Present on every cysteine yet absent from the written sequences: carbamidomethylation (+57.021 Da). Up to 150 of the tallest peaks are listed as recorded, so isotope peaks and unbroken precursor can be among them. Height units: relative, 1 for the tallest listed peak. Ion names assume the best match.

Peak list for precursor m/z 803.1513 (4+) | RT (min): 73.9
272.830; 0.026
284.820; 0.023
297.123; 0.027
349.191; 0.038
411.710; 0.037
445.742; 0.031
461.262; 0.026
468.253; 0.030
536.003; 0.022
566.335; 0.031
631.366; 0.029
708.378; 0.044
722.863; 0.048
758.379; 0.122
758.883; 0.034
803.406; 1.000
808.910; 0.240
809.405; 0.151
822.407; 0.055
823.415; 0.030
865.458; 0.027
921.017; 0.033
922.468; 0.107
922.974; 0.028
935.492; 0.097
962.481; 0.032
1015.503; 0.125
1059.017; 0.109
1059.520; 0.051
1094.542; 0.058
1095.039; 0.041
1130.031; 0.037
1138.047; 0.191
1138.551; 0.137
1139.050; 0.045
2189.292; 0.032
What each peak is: 468.25 (b8^2), 566.34 (b5-18), 865.46 (b15-17^2), 922.47 (b16-18^2), 922.97 (b16-18^2 13C), 935.49 (b8), 1138.05 (b19^2), 1138.55 (b19^2 13C), 1139.05 (b19^2 13C2)
Best hit: NDIKLSYTHIAFTIEDHEFEEMSAKLK
Posterior probability: 60%
Observed mass: 3208.576 Da

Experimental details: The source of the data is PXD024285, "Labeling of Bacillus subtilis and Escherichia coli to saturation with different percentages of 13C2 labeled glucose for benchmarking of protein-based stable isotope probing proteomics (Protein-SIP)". The study's record names Escherichia coli and Bacillus subtilis subsp. subtilis 6051-HGW. Experimental condition: strain: ATCC 6051; material: cells; medium: Bacillus minimal medium with glucose; treatment: glucose-2-13C labeling; dose: 0% 13C2 glucose (natural abundance). Digest: trypsin. Tandem mass spectra were obtained on Q Exactive Plus by means of HCD fragmentation.